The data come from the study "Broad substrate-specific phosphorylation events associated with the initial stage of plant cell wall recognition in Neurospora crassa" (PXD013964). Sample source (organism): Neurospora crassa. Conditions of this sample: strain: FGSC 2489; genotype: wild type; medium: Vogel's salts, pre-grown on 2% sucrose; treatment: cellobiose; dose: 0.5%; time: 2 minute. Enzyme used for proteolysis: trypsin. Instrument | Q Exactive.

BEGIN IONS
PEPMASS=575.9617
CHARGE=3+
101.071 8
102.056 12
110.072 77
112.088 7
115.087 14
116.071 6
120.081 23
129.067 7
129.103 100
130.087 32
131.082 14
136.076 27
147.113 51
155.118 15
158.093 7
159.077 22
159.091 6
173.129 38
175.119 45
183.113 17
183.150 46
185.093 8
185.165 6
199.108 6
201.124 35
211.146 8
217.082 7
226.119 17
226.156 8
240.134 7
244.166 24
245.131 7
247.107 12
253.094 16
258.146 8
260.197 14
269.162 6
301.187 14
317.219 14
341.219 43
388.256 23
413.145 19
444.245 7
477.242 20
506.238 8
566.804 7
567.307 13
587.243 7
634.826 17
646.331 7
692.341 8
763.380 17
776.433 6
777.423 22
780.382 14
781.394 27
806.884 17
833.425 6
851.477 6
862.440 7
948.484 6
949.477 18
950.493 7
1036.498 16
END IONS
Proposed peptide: LSAADHDEEKEIAGLK
Probability correct: 0.99
Mods: none
Monoisotopic mass: 1724.8581 Da
Precursor mass error: +3.0 ppm
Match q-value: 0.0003
Precursor neutral mass: 1724.863 Da
Labelled peaks: 102.056: E immonium | 110.072: H immonium | 129.103: y1-H2O | 130.087: y1-NH3 | 147.113: y1 | 173.129: a2 | 183.113: b2-H2O | 201.124: b2 | 244.166: a3 | 260.197: y2 | 317.219: y3 | 388.256: y4 | 634.826: y11++ | 692.341: y12++ | 763.380: y14++